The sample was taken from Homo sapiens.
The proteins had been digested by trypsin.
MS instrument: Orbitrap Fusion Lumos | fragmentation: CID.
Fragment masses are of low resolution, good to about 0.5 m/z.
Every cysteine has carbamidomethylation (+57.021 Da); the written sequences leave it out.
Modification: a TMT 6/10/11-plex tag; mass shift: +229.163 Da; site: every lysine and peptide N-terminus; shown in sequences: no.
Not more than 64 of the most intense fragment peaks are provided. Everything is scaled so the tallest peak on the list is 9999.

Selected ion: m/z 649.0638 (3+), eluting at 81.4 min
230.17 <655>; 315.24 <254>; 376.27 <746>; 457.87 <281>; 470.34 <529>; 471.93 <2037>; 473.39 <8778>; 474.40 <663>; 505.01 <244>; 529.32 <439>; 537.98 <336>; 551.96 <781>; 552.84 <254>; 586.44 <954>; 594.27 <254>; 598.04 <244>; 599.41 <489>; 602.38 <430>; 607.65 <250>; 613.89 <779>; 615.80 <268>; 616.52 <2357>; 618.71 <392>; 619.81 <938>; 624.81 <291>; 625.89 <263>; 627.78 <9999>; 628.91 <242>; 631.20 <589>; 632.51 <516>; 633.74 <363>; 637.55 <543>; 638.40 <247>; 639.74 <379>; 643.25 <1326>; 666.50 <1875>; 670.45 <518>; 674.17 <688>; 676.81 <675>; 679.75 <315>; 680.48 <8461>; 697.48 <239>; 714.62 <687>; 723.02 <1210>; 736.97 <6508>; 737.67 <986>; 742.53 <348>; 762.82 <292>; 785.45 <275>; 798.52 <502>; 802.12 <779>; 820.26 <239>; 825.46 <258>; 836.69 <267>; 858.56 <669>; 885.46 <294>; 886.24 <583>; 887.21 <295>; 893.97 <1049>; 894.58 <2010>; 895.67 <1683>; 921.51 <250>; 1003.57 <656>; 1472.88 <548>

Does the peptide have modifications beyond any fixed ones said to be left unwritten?
No, nothing to report.

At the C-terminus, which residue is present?
K (lysine).

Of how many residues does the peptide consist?
The peptide is 10 residues long.

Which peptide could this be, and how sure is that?
* IKLECEQIPK, near certain, 99%

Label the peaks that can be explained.
y2 (473.39); b7^2+ (680.48); b8^2+ (736.97); b6^2+ (616.52); b4^2+ (471.93); precursor-18^3+ (643.25); y3 (586.44); b5^2+ (551.96); y9^2+ (802.12); y1 (376.27); y4 (714.62); y2 iso1 (474.40); y6 (1003.57); b8 (1472.88); b9^2+ (785.45); a1 (315.24); y4-17 (697.48)

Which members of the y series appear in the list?
y1, y2, y3, y4, y6 and y9.

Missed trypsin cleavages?
Missed after K2; count 1.